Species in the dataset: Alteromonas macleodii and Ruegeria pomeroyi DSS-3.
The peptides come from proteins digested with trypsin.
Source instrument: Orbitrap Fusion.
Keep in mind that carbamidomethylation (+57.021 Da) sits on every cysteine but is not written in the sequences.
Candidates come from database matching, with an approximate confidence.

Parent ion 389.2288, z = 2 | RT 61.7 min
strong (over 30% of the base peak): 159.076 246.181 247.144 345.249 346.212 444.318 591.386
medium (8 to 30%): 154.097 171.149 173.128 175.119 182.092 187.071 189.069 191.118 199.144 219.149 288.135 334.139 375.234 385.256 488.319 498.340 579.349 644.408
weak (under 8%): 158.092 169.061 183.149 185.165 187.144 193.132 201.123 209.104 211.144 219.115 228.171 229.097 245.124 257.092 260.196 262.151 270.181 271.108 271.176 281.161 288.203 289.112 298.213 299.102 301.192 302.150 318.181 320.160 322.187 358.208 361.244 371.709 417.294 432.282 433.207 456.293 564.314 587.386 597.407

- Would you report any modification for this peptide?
  The answer is no.

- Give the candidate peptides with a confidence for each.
  DAFVVVK - high

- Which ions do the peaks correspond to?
  159.076 a2, 169.061 b2-H2O, 187.071 b2, 228.171 y2-H2O, 246.181 y2, 298.213 int VVV, 318.181 int AFV, 334.139 b3, 345.249 y3, 346.212 int FVV, 433.207 b4, 444.318 y4, 591.386 y5

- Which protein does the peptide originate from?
  Nucleotidyltransferase/CBS/cyclic nucleotide-binding domain protein (SPO1809, Q5LSF9, Ruegeria pomeroyi), residues 587 to 593.

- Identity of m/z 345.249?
  m/z 345.249 is due to y3, that is, the last 3 residues (VVK), charge 1+.

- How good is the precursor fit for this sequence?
  The calculated m/z comes out at 389.2289, for an error of -0.2 ppm.